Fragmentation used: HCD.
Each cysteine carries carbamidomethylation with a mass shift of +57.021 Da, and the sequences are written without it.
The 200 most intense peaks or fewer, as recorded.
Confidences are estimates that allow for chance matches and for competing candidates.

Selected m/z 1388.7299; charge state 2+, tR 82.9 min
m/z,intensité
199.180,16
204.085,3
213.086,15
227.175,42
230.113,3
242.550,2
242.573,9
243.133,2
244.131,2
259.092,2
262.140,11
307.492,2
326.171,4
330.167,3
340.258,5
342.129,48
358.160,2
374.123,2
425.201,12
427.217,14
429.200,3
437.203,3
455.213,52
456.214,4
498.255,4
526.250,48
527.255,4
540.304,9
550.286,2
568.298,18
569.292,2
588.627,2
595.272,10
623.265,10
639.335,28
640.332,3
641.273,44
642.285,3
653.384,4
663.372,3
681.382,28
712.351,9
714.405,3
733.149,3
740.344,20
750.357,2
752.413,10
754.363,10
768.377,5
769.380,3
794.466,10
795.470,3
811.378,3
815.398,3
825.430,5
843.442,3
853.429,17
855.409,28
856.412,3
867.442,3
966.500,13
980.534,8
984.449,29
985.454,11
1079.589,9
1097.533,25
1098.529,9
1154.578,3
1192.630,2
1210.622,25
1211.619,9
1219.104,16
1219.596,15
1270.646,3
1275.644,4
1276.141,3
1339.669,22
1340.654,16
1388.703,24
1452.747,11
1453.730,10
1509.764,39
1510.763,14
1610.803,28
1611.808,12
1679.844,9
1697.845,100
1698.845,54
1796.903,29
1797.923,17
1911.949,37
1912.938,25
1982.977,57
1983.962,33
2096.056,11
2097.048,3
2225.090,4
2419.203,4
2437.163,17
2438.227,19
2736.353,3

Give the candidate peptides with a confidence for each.
LLLPDEIADVSTGLELLESEITYDK [0.99]

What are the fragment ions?
y2 = 262.14, y3 = 425.20, y4 = 526.25, y5 = 639.34, y6 = 768.38, y7 = 855.41, y8 = 984.45, y9 = 1097.53, y10 = 1210.62, y11 = 1339.67, y12 = 1452.75, y13 = 1509.76, y14 = 1610.80, y15 = 1697.85, y16 = 1796.90, y17 = 1911.95, y18 = 1982.98, y19 = 2096.06, y20 = 2225.09, y22 = 2437.16, y22^2 = 1219.10, y23^2 = 1275.64, b2 = 227.18, b3 = 340.26, b6 = 681.38, b7 = 794.47, b9 = 980.53, b10 = 1079.59, y2-18 = 244.13, y6-18 = 750.36, y15-18 = 1679.84, y22-18 = 2419.20, b6-18 = 663.37, a2 = 199.18, a6 = 653.38, int(PD) = 213.09, int(EI) = 243.13, int(LPD) = 326.17, int(LES) = 330.17, int(PDE) = 342.13, int(DEI) = 358.16, int(DEIA) = 429.20, int(LPDE) = 455.21, int(PDEIAD) = 641.27, int(LPDE) M+1 = 456.21, y4 M+1 = 527.26, y6 M+1 = 769.38, b7 M+1 = 795.47, y7 M+1 = 856.41, y8 M+1 = 985.45, y9 M+1 = 1098.53, y10 M+1 = 1211.62, y22^2 M+1 = 1219.60, y23^2 M+1 = 1276.14, y13 M+1 = 1510.76, y14 M+1 = 1611.81, y15 M+1 = 1698.85, y17 M+1 = 1912.94, y19 M+1 = 2097.05